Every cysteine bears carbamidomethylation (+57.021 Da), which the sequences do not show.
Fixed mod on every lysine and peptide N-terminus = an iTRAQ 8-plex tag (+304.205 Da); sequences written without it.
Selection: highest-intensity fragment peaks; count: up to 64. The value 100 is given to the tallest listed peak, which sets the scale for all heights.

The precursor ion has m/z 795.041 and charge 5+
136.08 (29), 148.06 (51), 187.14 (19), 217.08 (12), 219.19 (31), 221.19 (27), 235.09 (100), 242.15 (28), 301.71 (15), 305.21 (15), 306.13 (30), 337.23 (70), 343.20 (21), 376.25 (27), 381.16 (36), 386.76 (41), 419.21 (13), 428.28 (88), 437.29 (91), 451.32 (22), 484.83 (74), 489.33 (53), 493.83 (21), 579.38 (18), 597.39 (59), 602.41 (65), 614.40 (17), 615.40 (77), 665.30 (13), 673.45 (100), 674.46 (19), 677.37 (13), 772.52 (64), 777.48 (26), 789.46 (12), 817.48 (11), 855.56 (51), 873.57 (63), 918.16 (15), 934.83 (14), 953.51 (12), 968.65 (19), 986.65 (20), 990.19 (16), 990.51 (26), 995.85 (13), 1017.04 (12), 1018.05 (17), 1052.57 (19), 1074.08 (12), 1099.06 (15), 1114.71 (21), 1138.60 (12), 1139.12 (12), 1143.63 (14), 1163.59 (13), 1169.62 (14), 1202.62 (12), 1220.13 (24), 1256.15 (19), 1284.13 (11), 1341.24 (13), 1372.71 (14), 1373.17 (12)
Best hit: AILAVTIQLENYSFDKADQVKEYLASE [confident]
Chemical formula: C159[13C]21H288N41[15N]3O55
Backbone bonds with an ion: 16 of 26
Protein: Large ribosomal subunit protein uL10-like insertion domain-containing protein (PTTT1_LOCUS16988, A0A8J9X1H6)
Position in protein: 247-273
Measured neutral mass: 3970.169 Da
Order taken from the database: E10-Y12, S13-F14, D15-V20, K21-Y23
Fragment assignments:
m/z 673.45: b4
m/z 235.09: y2
m/z 602.41: b3
m/z 772.52: b5
m/z 873.57: b6
m/z 489.33: b2
m/z 855.56: b6-H2O
m/z 148.06: y1
m/z 306.13: y3
m/z 136.08: imm Y
m/z 242.15: int(IQ)
m/z 376.25: b1
m/z 343.20: int(TIQ)
m/z 1114.71: b8
m/z 986.65: b7
m/z 1052.57: y13^2
m/z 968.65: b7-H2O
m/z 305.21: tag ion
m/z 1169.62: y15^2
m/z 1372.71: y18^2
m/z 1143.63: y7
m/z 677.37: y9-NH3^2
m/z 995.85: y20^3
m/z 419.21: y4
m/z 217.08: y2-H2O

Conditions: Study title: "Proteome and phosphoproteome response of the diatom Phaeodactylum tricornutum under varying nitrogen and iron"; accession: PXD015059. Sample organism: Phaeodactylum tricornutum. Conditions of this sample: material: cells. Peptides were generated by digestion with trypsin. The mass spectrometer used for acquisition was LTQ Orbitrap Velos.